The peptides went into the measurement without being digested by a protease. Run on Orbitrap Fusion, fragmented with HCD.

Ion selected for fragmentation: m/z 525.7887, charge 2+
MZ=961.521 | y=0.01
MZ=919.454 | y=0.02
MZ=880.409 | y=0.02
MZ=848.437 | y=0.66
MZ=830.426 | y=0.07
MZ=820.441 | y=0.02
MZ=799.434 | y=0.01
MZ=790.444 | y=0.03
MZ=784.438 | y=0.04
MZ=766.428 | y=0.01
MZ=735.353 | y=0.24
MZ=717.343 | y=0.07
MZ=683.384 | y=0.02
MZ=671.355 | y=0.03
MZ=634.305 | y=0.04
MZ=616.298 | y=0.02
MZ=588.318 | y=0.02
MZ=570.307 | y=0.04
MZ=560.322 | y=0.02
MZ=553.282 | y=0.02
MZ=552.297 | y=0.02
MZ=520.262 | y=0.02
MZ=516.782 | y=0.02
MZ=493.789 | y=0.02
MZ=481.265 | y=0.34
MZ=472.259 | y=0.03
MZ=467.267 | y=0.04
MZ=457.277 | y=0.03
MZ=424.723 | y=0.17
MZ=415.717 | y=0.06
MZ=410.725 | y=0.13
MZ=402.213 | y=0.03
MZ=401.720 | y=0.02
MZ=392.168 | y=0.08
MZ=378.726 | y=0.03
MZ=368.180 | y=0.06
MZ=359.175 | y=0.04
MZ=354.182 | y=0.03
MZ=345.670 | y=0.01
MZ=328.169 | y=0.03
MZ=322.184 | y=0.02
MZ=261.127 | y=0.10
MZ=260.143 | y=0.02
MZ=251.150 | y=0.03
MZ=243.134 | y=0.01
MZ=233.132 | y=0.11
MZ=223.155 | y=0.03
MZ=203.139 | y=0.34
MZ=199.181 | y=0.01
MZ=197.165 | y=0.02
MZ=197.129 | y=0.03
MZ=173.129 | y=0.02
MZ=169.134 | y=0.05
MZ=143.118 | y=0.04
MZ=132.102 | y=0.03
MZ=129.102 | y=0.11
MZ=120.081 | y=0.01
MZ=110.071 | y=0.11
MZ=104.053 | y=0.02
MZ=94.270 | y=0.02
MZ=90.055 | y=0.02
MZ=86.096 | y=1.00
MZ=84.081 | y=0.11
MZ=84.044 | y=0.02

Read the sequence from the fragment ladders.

The neutral mass calculated from the precursor m/z 525.7887 and charge 2+ is 1049.563 Da.

y fragments, read from the C-terminus, starting with one water and one proton (19.018):
y1 90.055: +71.037 = A
y2 203.139: +113.084 = L/I
y? 790.444: +587.305 = a gap (residues unknown)
What remains between the final y ion and the whole peptide (MH+)? 260.13 = a mass that would fit L/I + M(+15.99), or P + Y

In the b series, reading runs from the N-terminus and begins at a proton (1.007):
b2 261.127: +260.120 = a mass that would fit L/I + M(+15.99), or P + Y
b3 392.168: +131.041 = M
b4 520.262: +128.094 = K
b5 634.305: +114.043 = N
b6 735.353: +101.048 = T
b7 848.437: +113.084 = L/I
b8 961.521: +113.084 = L/I
End of the b ladder to MH+ - H2O: 71.04 = A

Putting the steps together: [260.120 Da]MKNTLLA. This is not a full sequence. L = Leu or Ile.

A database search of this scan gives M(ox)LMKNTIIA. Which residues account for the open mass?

260.120 Da is M(ox)L, whose residues add up to 260.119.
The peptide's calculated mass is 1049.561 Da.

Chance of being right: 99%
Identified fragments:
imm. K-NH3: 84.081
imm. L/I: 86.096
y1: 90.055
imm. M: 104.053
b2-CH4SO: 197.129
y2: 203.139
a2: 233.132
internal MK: 260.143
b2: 261.127
b3-CH4SO: 328.169
b6-H2O++: 359.175
b6++: 368.180
b3: 392.168
b7-H2O++: 415.717
b7++: 424.723
internal KNTI: 457.277
b8-H2O++: 472.259
b8++: 481.265
precursor-CH4SO++: 493.789
precursor-H2O++: 516.782
b4: 520.262
b5-CH4SO: 570.307
b5-H2O: 616.298
b5: 634.305
b6-CH4SO: 671.355
b6-H2O: 717.343
b6: 735.353
b7-CH4SO: 784.438
y7: 790.444
a7: 820.441
b7-H2O: 830.426
b7: 848.437
b8: 961.521